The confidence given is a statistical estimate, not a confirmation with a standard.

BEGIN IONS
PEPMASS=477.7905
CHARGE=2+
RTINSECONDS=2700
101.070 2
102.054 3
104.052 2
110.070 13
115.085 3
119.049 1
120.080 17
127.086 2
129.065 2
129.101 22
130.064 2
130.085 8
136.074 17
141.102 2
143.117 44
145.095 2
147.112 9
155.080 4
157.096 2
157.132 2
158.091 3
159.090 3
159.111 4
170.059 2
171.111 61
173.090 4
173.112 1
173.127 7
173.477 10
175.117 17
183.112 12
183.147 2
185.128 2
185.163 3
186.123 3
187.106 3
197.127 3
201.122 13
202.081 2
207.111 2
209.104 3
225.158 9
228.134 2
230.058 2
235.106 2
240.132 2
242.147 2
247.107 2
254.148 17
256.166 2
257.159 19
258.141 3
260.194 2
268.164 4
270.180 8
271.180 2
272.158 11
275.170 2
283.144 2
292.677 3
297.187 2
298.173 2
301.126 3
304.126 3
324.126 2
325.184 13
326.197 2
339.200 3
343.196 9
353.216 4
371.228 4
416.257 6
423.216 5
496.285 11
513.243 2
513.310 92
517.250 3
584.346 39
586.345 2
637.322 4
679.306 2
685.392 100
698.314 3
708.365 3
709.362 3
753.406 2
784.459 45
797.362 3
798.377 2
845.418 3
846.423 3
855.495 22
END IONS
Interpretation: VAVTAPGLAR
Match probability: 99%
Modified residues: none | Formula: C42H75N13O12 | Calculated monoisotopic mass: 953.5658 Da | Precursor error: +0.7 ppm | Intensity explained: 70% | Backbone bonds with an ion: 7 of 9 | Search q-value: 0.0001 | Source protein: NADH-ubiquinone oxidoreductase 75 kDa mitochondrial-like protein (ROHU_015528, A0A498NNW4) | Protein positions: 544-553 | Taxon: Labeo rohita | Order not shown by the fragments: G7-A9
What each peak is:
685.392: y7
513.310: y5
171.111: b2
784.459: y8
143.117: a2
584.346: y6
855.495: y9
257.159: y5++
175.117: y1
254.148: internal AVT-H2O
201.122: internal VT
183.112: internal VT-H2O
496.285: y5-NH3
272.158: internal AVT
343.196: internal AVTA
270.180: b3
173.127: internal VT-CO
416.257: y4
173.090: internal TA
155.080: internal PG
353.216: b4-H2O
268.164: internal PGL
371.228: b4
292.677: y6++
158.091: y1-NH3
339.200: internal APGL
157.132: internal LA-CO
145.095: internal TA-CO
242.147: internal GLA
127.086: internal PG-CO
185.128: internal LA

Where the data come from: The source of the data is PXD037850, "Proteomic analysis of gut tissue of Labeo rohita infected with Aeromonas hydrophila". The biological source of the sample is Labeo rohita. Recorded for this sample: material: intestine tissue; treatment: vehicle (PBS injection); time: 48 hours post infection. The proteins had been digested by trypsin. How were the spectra acquired? On Orbitrap Fusion, using HCD.